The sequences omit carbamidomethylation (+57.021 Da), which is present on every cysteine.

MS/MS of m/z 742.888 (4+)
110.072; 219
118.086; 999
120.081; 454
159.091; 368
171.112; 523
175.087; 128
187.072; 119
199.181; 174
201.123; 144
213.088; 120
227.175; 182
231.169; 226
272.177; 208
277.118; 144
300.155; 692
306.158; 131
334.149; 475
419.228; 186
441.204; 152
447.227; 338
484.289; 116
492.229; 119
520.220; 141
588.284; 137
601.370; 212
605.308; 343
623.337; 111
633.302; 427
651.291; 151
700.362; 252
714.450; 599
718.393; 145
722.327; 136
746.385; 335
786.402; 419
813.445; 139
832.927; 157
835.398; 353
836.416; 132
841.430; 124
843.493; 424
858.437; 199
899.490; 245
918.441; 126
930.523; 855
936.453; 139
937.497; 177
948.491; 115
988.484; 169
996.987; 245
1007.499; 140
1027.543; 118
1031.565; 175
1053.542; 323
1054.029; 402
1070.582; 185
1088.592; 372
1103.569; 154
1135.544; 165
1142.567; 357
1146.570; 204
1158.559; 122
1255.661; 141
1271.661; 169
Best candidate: LGEFWLGNDNIHALTAQGTSELRVDLV
Assignment confidence: 99%
Modified residues: none
Calculated mass: 2967.5090 Da
Share of listed intensity explained: 53%
Bonds covered: 13 of 26
Protein: Ficolin-2 (FCN2, Q15485)
Residues: 170-196
Taxon: Homo sapiens
Precursor neutral mass: 2967.523 Da
Specificity: one end was not made by the enzyme
Order not shown by the fragments: L1-G2, G7-Q17, R23-D25
Fragment annotation: 110.072 (immonium H); 118.086 (y1); 120.081 (immonium F); 159.091 (immonium W); 171.112 (b2); 187.072 (int GE); 231.169 (y2); 277.118 (int EF); 300.155 (b3); 419.228 (a4); 447.227 (b4); 484.289 (int LRVD); 520.220 (int GEFW); 601.370 (y5); 605.308 (a5); 633.302 (b5); 714.450 (y6); 718.393 (a6); 746.385 (b6); 843.493 (y7); 930.523 (y8); 1031.565 (y9); 1070.582 (y10-18); 1088.592 (y10)

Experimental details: Biological source: Homo sapiens. Conditions of this sample: material: hemodialysis membrane eluate; clinical group: end stage renal disease; treatment: hemodialysis; extract: chaotropic buffer elution; time: day 9; method: Orbitrap Exploris 480 with FAIMS. The protease used was trypsin. Fragmentation | HCD.